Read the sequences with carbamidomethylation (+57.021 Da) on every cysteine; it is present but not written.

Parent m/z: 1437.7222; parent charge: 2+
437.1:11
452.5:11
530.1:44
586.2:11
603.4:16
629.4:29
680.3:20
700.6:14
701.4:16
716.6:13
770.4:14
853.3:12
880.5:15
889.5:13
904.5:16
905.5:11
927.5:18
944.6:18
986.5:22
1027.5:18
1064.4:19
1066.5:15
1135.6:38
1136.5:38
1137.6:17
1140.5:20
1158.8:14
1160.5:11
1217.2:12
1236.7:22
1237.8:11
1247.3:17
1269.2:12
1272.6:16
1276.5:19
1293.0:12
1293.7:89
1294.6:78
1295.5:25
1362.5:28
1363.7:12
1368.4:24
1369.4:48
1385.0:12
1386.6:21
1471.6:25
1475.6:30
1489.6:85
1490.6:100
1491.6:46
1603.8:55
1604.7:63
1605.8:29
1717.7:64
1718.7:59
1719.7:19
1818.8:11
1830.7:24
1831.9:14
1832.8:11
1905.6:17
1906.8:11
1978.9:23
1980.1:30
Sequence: QAELPASAEFINNPVGTACGFAVQLNR, 99%
Modifications: only the fixed ones | Monoisotopic mass: 2873.4130 Da | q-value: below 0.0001 | Order not fixed by the main ion series: Q1-L4, P5-F10, P14-V15, G20-F21, Q24-R27
Annotated peaks: y4 530.1, y5 629.4, b7-17 680.3, y6 700.6, b9-17 880.5, y8 904.5, y8 13C 905.5, b10-17 1027.5, y9 1064.4, y10 1135.6, b11-17 1140.5, y23^2 1217.2, y11 1236.7, y11 13C 1237.8, y12 1293.7, y12 13C 1294.6, y14 1489.6, y15 1603.8, y15 13C 1604.7, y16 1717.7, y16 13C 1718.7, y17 1830.7, y17 13C 1831.9

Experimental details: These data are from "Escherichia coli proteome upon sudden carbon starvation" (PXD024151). Species sampled: Escherichia coli. Experimental condition: material: cells. Protein digestion was performed with trypsin. Run on LTQ Orbitrap Elite, fragmented with CID. The fragment scans are low resolution (about ±0.5 m/z).